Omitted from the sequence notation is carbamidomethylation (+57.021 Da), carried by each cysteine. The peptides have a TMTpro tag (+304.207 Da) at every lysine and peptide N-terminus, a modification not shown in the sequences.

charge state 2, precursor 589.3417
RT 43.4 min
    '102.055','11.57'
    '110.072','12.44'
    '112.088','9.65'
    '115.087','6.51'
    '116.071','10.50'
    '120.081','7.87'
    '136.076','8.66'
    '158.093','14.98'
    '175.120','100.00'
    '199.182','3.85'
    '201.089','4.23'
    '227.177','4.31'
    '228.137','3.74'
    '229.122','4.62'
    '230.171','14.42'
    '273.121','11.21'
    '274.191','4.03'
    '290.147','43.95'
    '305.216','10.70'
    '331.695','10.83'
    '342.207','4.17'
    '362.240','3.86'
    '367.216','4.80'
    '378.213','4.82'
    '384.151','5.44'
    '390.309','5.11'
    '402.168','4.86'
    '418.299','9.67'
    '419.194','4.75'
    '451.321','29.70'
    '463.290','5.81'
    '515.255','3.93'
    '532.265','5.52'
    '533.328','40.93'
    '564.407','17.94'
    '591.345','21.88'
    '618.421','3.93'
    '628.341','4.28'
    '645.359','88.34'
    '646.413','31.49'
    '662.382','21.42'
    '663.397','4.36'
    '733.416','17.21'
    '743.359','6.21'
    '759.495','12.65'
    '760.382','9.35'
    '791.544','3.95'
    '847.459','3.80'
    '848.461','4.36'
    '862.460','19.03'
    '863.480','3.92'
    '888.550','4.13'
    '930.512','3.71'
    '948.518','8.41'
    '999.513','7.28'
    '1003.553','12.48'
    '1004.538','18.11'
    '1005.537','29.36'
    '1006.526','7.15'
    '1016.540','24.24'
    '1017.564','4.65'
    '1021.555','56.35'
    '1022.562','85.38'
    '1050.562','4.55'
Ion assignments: y1 +R (175.120), y2 +D (290.147), y3 +E (419.194), y4 +L (532.265), y5 +L (645.359), y6 +D (760.382), b1 +L (418.299), b2 +D (533.328), b3 +L (646.413), b4 +L (759.495), b5 +E (888.550), b6 +D (1003.553), y1-NH3 (158.093), y2-NH3 (273.121), y3-NH3 (402.168), y4-NH3 (515.255), y5-NH3 (628.341), y6-NH3 (743.359), a1 (390.309), a3 (618.421), internal LL-CO (199.182), internal LL (227.177), imm. E (102.055), imm. R-NH3 (112.088), tag ion (305.216)
Top hit: LDLLEDR
Confidence: 99%
Next best: none
Mods: only the fixed ones
Chemical formula: C45[13C]7H89N11[15N]2O17
Calculated monoisotopic mass: 1176.6675 Da
Mass error: +1.1 ppm
Share of listed intensity explained: 47%
Source protein: Neutral alpha-glucosidase AB (Ganab, Q8BHN3)
Residues: 158-164
Taxon: Mus musculus
Measured neutral mass: 1176.669 Da
Order not fixed by the main ion series: none
Apparently also in the isolation window: TGQAAELGGLLK (3+), giving y1 (451.321), y2 (564.407), b3 (591.345), b4 (662.382), b5 (733.416), b6 (862.460)

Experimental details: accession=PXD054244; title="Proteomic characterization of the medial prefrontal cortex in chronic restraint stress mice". The biological material was derived from Mus musculus. Conditions of this sample: material: medial prefrontal cortex. enzyme=trypsin. Note that the instrument was Orbitrap Fusion Lumos.